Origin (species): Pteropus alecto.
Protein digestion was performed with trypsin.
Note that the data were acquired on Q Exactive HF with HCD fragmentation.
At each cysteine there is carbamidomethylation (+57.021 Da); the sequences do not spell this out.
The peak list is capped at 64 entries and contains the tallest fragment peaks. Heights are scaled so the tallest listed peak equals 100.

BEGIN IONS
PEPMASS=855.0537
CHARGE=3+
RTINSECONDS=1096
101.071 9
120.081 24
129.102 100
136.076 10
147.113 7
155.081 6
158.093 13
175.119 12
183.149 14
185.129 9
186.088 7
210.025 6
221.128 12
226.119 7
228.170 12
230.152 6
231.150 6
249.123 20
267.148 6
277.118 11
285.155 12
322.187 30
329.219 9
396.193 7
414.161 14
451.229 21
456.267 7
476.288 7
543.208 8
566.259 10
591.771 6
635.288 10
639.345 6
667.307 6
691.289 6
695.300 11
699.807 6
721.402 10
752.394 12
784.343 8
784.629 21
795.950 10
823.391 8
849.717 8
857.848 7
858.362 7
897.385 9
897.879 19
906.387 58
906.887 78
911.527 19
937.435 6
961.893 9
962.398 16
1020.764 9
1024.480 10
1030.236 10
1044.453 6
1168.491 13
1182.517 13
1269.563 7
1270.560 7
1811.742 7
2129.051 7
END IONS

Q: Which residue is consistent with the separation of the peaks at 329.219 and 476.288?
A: Peak-to-peak difference 147.069; matches phenylalanine (F), residue mass 147.068.

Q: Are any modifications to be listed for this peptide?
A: Nope.

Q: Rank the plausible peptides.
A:
  KVTFFEPGSGDESGTSNKEDEFR - 0.99

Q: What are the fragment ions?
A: 906.887 -> y17^2+ isotope | 906.387 -> y17^2+ | 322.187 -> y2 | 120.081 -> imm. F | 451.229 -> y3 | 249.123 -> int TF | 897.879 -> y17-17^2+ | 962.398 -> y18-17^2+ | 414.161 -> int PGSGD | 1168.491 -> y21^2+ | 158.093 -> y1-17 | 1182.517 -> y10 | 175.119 -> y1 | 221.128 -> int TF-28 | 752.394 -> b6 | 228.170 -> b2 | 695.300 -> y5 | 277.118 -> int FE | 635.288 -> y11^2+ | 566.259 -> y4 | 1024.480 -> y8 | 961.893 -> y18-18^2+ | 897.385 -> y17-18^2+ | 329.219 -> b3 | 543.208 -> int PGSGDE | 823.391 -> y6 | 396.193 -> int TFF | 1811.742 -> y17 | 476.288 -> b4 | 1270.560 -> y11 isotope | 226.119 -> y3^2+ | 1269.563 -> y11 | 857.848 -> y16^2+ | 155.081 -> int PG | 699.807 -> y12^2+ | 1044.453 -> y19^2+ | 937.435 -> y7 | 591.771 -> y10^2+ | 691.289 -> y12-17^2+

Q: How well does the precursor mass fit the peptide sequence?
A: Since the calculated m/z is 855.0576, the error works out to -4.6 ppm.

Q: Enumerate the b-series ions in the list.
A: b2, b3, b4 and b6.

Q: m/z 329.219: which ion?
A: m/z 329.219 = b3; the first 3 residues (KVT), charge 1+.

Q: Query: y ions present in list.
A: y1, y2, y3, y4, y5, y6, y7, y8, y10, y11, y12, y16, y17, y19 and y21.